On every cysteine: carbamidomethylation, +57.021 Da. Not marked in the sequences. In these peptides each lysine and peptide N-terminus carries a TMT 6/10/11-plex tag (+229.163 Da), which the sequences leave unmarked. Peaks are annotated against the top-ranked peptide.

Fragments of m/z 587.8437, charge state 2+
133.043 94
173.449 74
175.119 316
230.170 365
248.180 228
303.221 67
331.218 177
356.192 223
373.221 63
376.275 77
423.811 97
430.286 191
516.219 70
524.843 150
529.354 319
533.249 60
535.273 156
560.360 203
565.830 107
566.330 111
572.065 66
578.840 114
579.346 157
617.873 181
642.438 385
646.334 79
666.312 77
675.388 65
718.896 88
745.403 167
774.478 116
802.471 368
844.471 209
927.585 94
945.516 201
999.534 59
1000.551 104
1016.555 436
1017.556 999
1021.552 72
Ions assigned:
- y1 +R, 175.119
- y3 +PT, 373.221
- y4 +C, 533.249
- y5 +L, 646.334
- y6 +V, 745.403
- y7 +V, 844.471
- b1 +T, 331.218
- b2 +V, 430.286
- b3 +V, 529.354
- b4 +L, 642.438
- b5 +C, 802.471
- y3-17, 356.192
- y4-17, 516.219
- a1, 303.221
- a5, 774.478
- precursor-18(2+), 578.840
- immonium C(cam), 133.043
- whole tag, 230.170
- precursor-18(2+) M+1, 579.346
Peptide matches: {"TVVLCPTR": 0.99}
Intensity explained: 49%; Bond coverage: 6 of 7; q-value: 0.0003; Source protein: DEAD-box ATP-dependent RNA helicase 39 (RH39, Q56X76); Species: Arabidopsis thaliana; Observed mass: 1173.673 Da; Stretches of unproven order: P6-T7

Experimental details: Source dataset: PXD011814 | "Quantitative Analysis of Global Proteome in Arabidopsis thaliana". The sample was taken from Arabidopsis thaliana. Experimental condition: material: seedling. Digested with trypsin. The instrument was Q Exactive, and the fragmentation method was HCD.